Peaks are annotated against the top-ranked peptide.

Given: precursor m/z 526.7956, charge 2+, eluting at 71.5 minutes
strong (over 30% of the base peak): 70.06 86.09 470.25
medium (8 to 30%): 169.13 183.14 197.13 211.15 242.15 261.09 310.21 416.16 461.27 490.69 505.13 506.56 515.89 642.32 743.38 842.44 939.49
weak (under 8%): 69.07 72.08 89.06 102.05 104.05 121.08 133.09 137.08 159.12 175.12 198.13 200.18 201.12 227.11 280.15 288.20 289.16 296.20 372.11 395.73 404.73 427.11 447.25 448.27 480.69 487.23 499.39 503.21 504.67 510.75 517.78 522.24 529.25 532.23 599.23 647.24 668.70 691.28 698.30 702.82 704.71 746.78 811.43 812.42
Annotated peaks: [(70.06, "immonium P"), (72.08, "immonium V"), (86.09, "immonium L/I"), (102.05, "immonium E"), (104.05, "immonium M"), (169.13, "internal PV-CO"), (197.13, "internal PV"), (201.12, "internal VT"), (211.15, "b2"), (261.09, "y2-H2O"), (310.21, "b3"), (416.16, "y3"), (470.25, "y8 2+"), (517.78, "parent-H2O 2+"), (529.25, "y4"), (642.32, "y5"), (743.38, "y6"), (842.44, "y7"), (939.49, "y8")]
Candidates:
1. LPVTLIHEM (prob. 0.99)
PTMs: none
Error: +2.9 ppm
Cleavages seen: 6 of 8
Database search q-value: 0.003
Neutral mass: 1051.577 Da
Cleavage: one end was not made by the enzyme
Order taken from the database: H7-M9

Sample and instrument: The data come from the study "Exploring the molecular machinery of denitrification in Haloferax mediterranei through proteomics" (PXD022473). Sample origin: Haloferax mediterranei ATCC 33500. Digest: trypsin. Fragmentation mode: CID.